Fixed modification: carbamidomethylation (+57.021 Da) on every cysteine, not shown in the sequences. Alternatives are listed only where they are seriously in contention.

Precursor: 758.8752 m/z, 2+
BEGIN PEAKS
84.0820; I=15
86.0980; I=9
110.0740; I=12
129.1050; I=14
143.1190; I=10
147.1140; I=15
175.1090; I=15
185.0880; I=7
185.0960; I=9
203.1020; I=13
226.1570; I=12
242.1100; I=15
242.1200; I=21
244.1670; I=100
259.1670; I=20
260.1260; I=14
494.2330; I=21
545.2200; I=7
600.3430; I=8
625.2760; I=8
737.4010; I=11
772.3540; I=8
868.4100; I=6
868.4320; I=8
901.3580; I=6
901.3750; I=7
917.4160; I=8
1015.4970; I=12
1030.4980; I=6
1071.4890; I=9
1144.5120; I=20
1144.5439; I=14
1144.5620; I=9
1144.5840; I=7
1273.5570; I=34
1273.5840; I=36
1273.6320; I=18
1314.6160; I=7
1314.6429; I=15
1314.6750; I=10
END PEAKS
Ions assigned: 84.08 -> Imm-K-NH3, 86.10 -> Imm-L/I, 110.07 -> Imm-H, 147.11 -> y1, 175.11 -> a2, 203.10 -> b2, 242.11 -> b3-H2O, 244.17 -> y2, 260.13 -> b3, 494.23 -> HIQD internal, 545.22 -> EFMH internal, 600.34 -> y5, 737.40 -> y6, 868.43 -> y7, 917.42 -> b8, 1015.50 -> y8, 1030.50 -> b9, 1144.54 -> y9, 1273.58 -> b11, 1314.64 -> y11
Proposed sequence: TTGIEFMHIQDPK
Confidence: 0.99
Competing matches: nothing close
Chemical formula: C67H105N17O21S
Precursor mass error: -2.2 ppm
Matched intensity: 59%
Cleavages seen: 10 of 12
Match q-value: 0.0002
Residues whose order the peaks leave open: Q10-D11

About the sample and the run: The sample derives from Streptomyces globisporus. Sample conditions: material: mycelium; setting: rhizosphere isolate of wild medicinal plants; medium: ISP-4 broth; time: 3 days growth; extract: intracellular proteins, tryptic digest. Proteins were subjected to digestion with trypsin. The spectra were recorded on TripleTOF 5600.